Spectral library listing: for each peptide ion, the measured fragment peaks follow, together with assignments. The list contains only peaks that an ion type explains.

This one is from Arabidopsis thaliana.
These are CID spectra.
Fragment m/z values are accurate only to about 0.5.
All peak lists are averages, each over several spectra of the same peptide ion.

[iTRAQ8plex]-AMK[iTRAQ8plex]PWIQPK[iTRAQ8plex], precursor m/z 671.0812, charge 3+
376.23 [182] <b1>
451.20 [208] <y1>
470.35 [678] <b3++>
507.37 [131] <b2>
548.32 [1000] <y2>
549.39 [206] <y2 13C>
611.94 [460] <b5++>
659.41 [406] <b6-H2O++ or y3-NH3>
732.33 [807] <b7++>
752.84 [107] <y7++>
780.90 [122] <b8++>
818.72 [291] <y8++>
939.47 [179] <b3>
1072.58 [378] <y6>
1073.74 [193] <y6 13C>
Posterior probability: 99%

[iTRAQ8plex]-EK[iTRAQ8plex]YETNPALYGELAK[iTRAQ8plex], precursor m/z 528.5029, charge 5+
451.44 [1000] <y1>
452.45 [271] <y1 13C>
549.59 [359] <y7++>
633.43 [146] <y9++>
771.57 [343] <b8++>
827.87 [337] <b9++>
909.74 [92] <b10++>
Posterior probability: 99%